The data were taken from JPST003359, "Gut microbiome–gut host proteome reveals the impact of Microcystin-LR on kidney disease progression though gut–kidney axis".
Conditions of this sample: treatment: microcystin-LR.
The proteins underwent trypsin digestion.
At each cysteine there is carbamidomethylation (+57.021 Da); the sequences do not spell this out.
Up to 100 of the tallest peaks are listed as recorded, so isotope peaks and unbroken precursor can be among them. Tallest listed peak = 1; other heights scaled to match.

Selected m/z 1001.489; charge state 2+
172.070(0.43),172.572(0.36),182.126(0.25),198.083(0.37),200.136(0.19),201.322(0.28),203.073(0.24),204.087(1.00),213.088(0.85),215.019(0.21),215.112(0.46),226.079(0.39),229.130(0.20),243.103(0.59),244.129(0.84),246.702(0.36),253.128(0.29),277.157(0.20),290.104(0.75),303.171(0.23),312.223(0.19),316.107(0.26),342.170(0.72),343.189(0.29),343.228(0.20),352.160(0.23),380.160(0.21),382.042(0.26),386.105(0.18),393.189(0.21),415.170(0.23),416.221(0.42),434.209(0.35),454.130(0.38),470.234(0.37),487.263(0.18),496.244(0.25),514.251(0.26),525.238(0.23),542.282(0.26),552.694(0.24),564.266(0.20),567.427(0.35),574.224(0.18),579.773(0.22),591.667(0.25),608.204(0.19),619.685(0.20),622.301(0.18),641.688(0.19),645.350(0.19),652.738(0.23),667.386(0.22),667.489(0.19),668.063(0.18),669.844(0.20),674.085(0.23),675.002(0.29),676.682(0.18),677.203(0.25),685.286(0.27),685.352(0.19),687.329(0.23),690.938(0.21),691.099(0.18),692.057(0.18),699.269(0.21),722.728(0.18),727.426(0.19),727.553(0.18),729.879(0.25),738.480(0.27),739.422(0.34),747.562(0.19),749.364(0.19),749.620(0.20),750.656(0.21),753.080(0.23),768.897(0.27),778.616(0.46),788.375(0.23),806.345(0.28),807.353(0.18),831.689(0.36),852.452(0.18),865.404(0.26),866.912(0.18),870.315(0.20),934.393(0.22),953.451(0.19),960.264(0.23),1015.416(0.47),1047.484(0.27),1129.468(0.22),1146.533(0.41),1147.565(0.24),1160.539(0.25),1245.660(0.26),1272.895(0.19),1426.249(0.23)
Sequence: NGAVQAGSAVVLQGGEEMQR via the M+1 peak [0.99]
PTMs: none; Calculated mass: 1999.9745 Da; Matched intensity: 19%; Bonds covered: 12 of 19; Observed mass: 2000.963 Da (M+1 peak); Order taken from the database: N1-G2, A6-S8, G14-E17, Q19-R20
Labelled peaks: y2 +QR 303.171; y3 +M 434.209; y7 806.345; y8 +Q 934.393; y9 +L 1047.484; y10 +V 1146.533; y11 +V 1245.660; b2 +NG 172.070; b3 +A 243.103; b4 +V 342.170; b5 +Q 470.234; b8 +AGS 685.352; b3-17 226.079; a3 215.112; y7 M+1 807.353